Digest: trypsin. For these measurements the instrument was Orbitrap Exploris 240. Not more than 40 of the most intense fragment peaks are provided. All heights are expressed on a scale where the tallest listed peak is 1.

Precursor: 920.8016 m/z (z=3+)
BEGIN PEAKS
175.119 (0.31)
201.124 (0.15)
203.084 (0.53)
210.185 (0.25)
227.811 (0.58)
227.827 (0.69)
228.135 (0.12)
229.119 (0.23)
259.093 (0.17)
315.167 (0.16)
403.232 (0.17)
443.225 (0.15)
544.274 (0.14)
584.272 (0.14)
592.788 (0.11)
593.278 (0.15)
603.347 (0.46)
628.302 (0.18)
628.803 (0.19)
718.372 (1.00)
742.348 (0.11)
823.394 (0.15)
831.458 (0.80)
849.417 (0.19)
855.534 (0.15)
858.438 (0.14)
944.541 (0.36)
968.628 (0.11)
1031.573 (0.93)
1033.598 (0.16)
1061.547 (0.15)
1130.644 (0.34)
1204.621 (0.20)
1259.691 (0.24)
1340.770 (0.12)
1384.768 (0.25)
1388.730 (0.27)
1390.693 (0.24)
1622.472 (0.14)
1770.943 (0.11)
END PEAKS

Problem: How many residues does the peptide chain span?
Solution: Number of residues: 25.

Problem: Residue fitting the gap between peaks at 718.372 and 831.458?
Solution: Spacing 113.086 -> leucine or isoleucine (L/I), residue mass 113.084.

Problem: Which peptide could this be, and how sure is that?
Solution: SNLQTNTVQDTAVEEVSLLDSIVER (0.98)

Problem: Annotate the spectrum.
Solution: y1 (175.119) | y3 (403.232) | y5 (603.347) | y6 (718.372) | y7 (831.458) | y8 (944.541) | y9 (1031.573) | y10 (1130.644) | y11 (1259.691) | y12 (1388.730) | b3 (315.167) | b4 (443.225) | b5 (544.274) | b8 (858.438) | int(TV) (201.124) | int(NL) (228.135) | int(VE) (229.119) | int(EE) (259.093)

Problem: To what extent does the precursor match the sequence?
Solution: The calculated m/z is 920.8014, so the error is +0.2 ppm.

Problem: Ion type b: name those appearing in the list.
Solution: b3, b4, b5 and b8.

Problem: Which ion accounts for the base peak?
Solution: m/z 718.372 is identified as y6, representing the last 6 residues (DSIVER), charge 1+.